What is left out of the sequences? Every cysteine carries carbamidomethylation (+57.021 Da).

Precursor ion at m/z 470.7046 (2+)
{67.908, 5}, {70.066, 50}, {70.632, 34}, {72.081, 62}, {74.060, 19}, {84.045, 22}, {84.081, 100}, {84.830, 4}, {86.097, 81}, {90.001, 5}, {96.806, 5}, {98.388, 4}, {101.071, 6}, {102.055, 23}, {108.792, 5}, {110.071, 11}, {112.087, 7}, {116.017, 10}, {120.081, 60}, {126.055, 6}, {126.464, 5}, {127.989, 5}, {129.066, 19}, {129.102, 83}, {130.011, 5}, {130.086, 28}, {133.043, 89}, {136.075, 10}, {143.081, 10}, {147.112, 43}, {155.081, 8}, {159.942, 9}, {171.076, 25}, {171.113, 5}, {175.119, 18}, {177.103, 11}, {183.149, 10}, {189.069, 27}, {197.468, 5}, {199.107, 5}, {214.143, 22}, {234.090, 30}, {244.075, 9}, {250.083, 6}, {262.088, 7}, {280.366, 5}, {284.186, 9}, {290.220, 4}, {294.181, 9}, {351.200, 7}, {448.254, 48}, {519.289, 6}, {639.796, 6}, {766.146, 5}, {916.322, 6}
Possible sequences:
#1 CTCAPGFK (near certain, 99%)
Chemical formula: C39H61N11O12S2
Share of listed intensity explained: 53%
Cleavages seen: 6 of 7
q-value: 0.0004
Source protein: Multiple epidermal growth factor-like domains protein 10 (MEGF10, Q96KG7)
Location: 428-435
Organism: Homo sapiens
Precursor neutral mass: 939.395 Da
Explained peaks: 147.11 -> y1; 294.18 -> y2; 351.20 -> y3; 448.25 -> y4; 519.29 -> y5; 262.09 -> b2; 129.10 -> y1-H2O; 130.09 -> y1-NH3; 244.08 -> b2-H2O; 133.04 -> a1; 234.09 -> a2; 70.07 -> immonium P; 74.06 -> immonium T; 84.08 -> immonium K-NH3; 120.08 -> immonium F

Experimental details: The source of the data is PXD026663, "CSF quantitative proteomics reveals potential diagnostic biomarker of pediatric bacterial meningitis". Species of origin: Homo sapiens. The sample: material: cerebrospinal fluid. Proteins were proteolysed with trypsin. Instrument: Q Exactive. Note that fragments of known charge are reported as if singly charged.